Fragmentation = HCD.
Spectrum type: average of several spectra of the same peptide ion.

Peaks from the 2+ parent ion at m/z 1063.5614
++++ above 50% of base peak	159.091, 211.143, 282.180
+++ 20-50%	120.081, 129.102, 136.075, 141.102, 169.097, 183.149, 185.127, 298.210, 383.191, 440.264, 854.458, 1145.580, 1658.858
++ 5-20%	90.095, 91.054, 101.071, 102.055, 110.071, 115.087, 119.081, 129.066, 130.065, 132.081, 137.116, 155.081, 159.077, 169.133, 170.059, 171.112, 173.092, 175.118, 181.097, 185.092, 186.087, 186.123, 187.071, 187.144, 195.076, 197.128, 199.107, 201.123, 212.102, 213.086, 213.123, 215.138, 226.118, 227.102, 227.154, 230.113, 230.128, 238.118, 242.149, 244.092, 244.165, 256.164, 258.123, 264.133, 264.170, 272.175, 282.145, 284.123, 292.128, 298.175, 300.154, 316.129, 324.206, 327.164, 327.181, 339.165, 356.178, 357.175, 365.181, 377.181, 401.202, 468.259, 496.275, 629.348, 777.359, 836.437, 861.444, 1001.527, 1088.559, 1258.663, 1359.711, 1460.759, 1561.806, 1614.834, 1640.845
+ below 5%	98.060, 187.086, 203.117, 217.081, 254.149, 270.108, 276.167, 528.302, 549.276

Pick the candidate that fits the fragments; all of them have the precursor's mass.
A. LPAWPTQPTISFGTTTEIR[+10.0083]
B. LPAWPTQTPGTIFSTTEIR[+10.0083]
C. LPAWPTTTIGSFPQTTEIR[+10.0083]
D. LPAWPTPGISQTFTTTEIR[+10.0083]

(C)

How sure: 99%
Identified fragments:
101.071 → imm Q
102.055 → imm E
120.081 → imm F
141.102 → internal PA-CO
159.091 → imm W
169.097 → internal PA
171.112 → internal IG
181.097 → internal PT-H2O
183.149 → a2
185.127 → y1
187.144 → internal TI-CO
197.128 → internal TI-H2O
199.107 → internal PT
211.143 → b2
212.102 → internal QT-H2O
215.138 → internal TI
226.118 → internal PQ
230.113 → internal QT
230.128 → internal AW-CO
258.123 → internal AW
264.170 → b3-H2O
282.145 → internal PTT-H2O
282.180 → b3
292.128 → internal GSF
298.210 → y2
300.154 → internal PTT
327.164 → internal PQT
401.202 → internal PTTT
440.264 → a4
468.259 → b4
528.302 → y4
629.348 → y5
854.458 → y7
1001.527 → y8
1088.559 → y9
1145.580 → y10
1258.663 → y11
1359.711 → y12
1460.759 → y13
1561.806 → y14
1640.845 → y15-H2O
1658.858 → y15